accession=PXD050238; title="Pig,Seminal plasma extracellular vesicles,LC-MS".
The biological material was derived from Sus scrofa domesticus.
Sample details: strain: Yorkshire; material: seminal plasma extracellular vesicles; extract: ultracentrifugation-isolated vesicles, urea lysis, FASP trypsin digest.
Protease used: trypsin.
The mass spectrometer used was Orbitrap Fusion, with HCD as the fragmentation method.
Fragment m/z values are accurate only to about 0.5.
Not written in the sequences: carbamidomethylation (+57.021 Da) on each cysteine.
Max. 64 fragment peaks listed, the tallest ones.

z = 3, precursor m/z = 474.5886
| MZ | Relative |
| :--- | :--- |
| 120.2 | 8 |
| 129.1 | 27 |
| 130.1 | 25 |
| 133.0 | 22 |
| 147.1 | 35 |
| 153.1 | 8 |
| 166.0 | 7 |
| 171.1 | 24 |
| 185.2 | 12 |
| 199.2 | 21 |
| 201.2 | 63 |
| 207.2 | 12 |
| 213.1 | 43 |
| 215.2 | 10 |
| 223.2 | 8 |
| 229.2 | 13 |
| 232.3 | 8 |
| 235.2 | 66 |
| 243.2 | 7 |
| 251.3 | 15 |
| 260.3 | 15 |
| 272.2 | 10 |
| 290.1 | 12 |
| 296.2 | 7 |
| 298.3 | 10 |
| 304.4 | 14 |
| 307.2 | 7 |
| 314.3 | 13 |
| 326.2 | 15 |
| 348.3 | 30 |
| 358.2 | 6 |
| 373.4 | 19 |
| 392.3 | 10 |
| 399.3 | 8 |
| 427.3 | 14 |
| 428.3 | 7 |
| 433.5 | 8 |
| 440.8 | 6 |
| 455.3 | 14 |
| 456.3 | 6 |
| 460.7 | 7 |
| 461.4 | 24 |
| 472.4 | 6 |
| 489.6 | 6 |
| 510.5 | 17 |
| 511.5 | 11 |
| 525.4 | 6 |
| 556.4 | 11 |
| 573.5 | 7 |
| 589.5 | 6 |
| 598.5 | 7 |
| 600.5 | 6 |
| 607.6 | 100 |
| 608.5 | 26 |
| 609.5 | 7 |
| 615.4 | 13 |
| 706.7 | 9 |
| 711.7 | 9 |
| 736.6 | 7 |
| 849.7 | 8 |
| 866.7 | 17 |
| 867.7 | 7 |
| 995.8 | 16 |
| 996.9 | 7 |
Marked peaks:
| m/z | ion |
|---|---|
| 147.1 | y1+ +K |
| 260.3 | y2+ +I |
| 373.4 | y3+ +L |
| 510.5 | y4+ +H |
| 607.6 | y5+ +P |
| 304.4 | y5++ |
| 706.7 | y6+ +V |
| 199.2 | b2+ +TP |
| 314.3 | b3+ +N(deam) |
| 427.3 | b4+ +I |
| 556.4 | b5+ +E |
| 525.4 | b9++ |
| 129.1 | y1-H2O+ |
| 243.2 | y2-NH3+ |
| 589.5 | y5-H2O+ |
| 296.2 | b3-H2O+ |
| 171.1 | a2+ |
| 608.5 | y5+ iso1 |
Candidate sequences: {"TPN(deam)IECVPHLIK": 0.98}
Calculated monoisotopic mass: 1420.7384 Da | Precursor error: +3.9 ppm | Matched intensity: 37% | Measured neutral mass: 1420.744 Da | Residues whose order the peaks leave open: T1-P2